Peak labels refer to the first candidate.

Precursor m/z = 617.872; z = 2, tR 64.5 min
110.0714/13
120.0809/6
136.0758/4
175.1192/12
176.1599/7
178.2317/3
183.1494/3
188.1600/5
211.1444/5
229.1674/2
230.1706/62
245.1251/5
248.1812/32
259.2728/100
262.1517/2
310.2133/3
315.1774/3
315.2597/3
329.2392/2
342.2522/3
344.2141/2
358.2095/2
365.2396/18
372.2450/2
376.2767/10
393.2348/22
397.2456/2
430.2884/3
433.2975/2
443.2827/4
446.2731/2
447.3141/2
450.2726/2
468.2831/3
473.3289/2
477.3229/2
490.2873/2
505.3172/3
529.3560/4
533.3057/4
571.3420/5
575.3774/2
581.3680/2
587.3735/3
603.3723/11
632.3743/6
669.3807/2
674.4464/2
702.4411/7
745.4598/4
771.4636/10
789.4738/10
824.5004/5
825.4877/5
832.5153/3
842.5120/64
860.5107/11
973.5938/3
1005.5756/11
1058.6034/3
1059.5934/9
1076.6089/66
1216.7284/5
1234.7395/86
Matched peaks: 175.1192 is y1 +R | 262.1517 is y2 +S | 446.2731 is y4 +AL | 533.3057 is y5 +S | 632.3743 is y6 +V | 745.4598 is y7 +L | 842.5120 is y8 +P | 393.2348 is b1 +(+229.16)-Y | 490.2873 is b2 +P | 603.3723 is b3 +L | 702.4411 is b4 +V | 789.4738 is b5 +S | 860.5107 is b6 +A | 973.5938 is b7 +L | 245.1251 is y2-NH3 | 358.2095 is y3-NH3 | 824.5004 is y8-H2O | 825.4877 is y8-NH3 | 771.4636 is b5-H2O | 365.2396 is a1 | 575.3774 is a3 | 674.4464 is a4 | 832.5153 is a6 | 1234.7395 is prec | 310.2133 is internal PLV | 397.2456 is internal PLVS | 468.2831 is internal PLVSA | 581.3680 is internal PLVSAL | 136.0758 is immonium Y | 230.1706 is intact tag
Peptide call: (+229.16)-YPLVSALSR
Certainty: secure
Other candidates: none found
Modified residues: a TMT 6/10/11-plex tag on the N-terminus
Theoretical neutral mass: 1233.7284 Da
Explained intensity: 53%
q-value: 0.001
From protein: Argininosuccinate synthase (argG, O34347)
Protein positions: 87-95
Organism: Bacillus subtilis
Observed mass: 1233.729 Da
Order not fixed by the main ion series: none

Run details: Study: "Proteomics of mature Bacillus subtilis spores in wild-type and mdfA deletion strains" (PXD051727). Sample source (organism): Bacillus subtilis PY79. Experimental condition: strain: PY79; material: mature spores; extract: high pH reversed-phase peptide fraction; fraction: 7. Digestion enzyme: trypsin. Source instrument: Orbitrap Fusion.